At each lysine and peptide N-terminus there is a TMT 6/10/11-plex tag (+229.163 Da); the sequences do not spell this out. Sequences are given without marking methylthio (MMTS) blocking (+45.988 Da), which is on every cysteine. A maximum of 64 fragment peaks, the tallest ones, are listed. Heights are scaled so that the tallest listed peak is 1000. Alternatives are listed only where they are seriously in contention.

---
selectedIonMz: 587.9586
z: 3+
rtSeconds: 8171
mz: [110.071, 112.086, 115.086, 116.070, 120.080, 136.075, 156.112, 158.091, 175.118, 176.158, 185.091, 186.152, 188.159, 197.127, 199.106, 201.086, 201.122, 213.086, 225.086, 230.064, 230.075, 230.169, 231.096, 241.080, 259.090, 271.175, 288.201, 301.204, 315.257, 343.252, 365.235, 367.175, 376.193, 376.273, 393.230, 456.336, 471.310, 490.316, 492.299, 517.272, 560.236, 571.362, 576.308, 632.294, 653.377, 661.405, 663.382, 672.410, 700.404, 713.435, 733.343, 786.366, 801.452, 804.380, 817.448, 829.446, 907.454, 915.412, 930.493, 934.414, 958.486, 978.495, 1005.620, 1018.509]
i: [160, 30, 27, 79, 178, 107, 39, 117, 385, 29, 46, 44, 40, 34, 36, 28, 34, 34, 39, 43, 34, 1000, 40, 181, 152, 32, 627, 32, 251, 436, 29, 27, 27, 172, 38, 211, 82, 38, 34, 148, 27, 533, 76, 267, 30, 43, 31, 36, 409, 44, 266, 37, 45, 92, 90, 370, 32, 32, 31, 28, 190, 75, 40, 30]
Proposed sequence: LLDEEEATDNDLR
Probability correct: 99%
Mods: only the fixed ones; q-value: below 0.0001; Precursor neutral mass: 1760.854 Da; Order taken from the database: N10-D11
Fragment annotation:
112.086  imm(R-17)
158.091  y1-17
175.118  y1
201.086  EA internal
230.075  DN internal
230.169  whole tag
231.096  EE-28 internal
241.080  EE-18 internal
259.090  EE internal
271.175  y2-17
288.201  y2
315.257  a1
343.252  b1
367.175  y6^2
456.336  b2
517.272  y4
571.362  b3
632.294  y5
672.410  a4
700.404  b4
733.343  y6
786.366  y7-18
801.452  a5
804.380  y7
829.446  b5
915.412  y8-18
930.493  a6
958.486  b6

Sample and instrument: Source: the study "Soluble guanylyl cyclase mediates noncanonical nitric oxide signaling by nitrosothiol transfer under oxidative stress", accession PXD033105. Species listed for the study: Mus musculus and Rattus norvegicus. Protease used: trypsin. MS used: Q Exactive HF.